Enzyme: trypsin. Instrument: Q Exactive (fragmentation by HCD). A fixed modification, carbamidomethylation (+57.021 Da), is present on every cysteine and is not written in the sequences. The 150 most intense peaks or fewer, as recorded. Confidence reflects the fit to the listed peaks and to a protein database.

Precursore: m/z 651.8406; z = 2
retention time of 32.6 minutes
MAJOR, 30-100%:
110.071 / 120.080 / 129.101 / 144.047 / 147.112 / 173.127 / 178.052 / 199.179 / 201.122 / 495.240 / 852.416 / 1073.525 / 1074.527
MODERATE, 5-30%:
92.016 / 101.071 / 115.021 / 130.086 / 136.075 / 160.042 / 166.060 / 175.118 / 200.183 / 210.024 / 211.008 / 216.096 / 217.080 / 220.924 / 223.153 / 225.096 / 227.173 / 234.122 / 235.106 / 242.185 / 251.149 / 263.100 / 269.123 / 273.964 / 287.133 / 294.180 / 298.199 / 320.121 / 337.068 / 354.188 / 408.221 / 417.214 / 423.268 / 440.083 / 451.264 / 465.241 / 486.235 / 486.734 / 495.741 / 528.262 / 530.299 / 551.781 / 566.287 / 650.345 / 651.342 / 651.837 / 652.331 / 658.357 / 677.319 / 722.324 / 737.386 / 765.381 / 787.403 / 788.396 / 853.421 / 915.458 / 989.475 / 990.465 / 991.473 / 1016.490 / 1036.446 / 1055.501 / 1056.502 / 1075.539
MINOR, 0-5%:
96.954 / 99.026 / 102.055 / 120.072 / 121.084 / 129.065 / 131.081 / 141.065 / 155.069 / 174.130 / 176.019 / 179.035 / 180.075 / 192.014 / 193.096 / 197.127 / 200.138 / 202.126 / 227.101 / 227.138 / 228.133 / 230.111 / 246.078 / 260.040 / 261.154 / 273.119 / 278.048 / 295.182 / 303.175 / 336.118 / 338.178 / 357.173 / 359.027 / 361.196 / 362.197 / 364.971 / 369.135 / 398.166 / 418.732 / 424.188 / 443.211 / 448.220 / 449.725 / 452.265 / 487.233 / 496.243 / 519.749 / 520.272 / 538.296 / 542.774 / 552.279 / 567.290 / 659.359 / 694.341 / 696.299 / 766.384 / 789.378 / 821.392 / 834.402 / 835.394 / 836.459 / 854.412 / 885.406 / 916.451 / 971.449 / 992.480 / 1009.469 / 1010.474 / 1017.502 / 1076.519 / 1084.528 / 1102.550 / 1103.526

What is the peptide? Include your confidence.
SIIHSAQTGNFK (confidence 99%)

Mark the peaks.
H immonium 110.07, F immonium 120.08, a2 173.13, b2 201.12, y1-H2O 129.10, y8 852.42, y9^2 495.24, y1 147.11, y1-NH3 130.09, y9 989.48, y8 13C 853.42, y2 294.18, y9^2 13C 495.74, y7 765.38, int IH 251.15, int HS 225.10, Q immonium 101.07, p^2 651.84, y5 566.29, b4 451.26, y9-NH3^2 486.73, y9-H2O^2 486.24, int IH-CO 223.15, y6-NH3 677.32, y10^2 551.78, y3 408.22, int SAQ-H2O 269.12, y4 465.24, int SAQ 287.13, b7 737.39, a4 423.27, y9^2 13C2 496.24, F immonium 13C 121.08, int HSAQ 424.19, y9-H2O 971.45, y10 1102.55, y6 694.34, y7 13C 766.38, y8-NH3 835.39, b5 538.30, int QT 230.11, a2 13C 174.13, int IHS 338.18, y9-NH3^2 13C 487.23, y10-H2O^2 542.77, y4-NH3 448.22, y10^2 13C 552.28, int TGN 273.12, b2 13C 202.13, b4 13C 452.27, y8-H2O 834.40, y5 13C 567.29, y2 13C 295.18
Probable second peptide in the scan: IIGTQEQLNQR, 2+, precursor 650.35. Ions: y1 175.12, b2 227.17, y2 303.18, y4 530.30, y5 658.36, y6 787.40, y7 915.46, y9 1073.53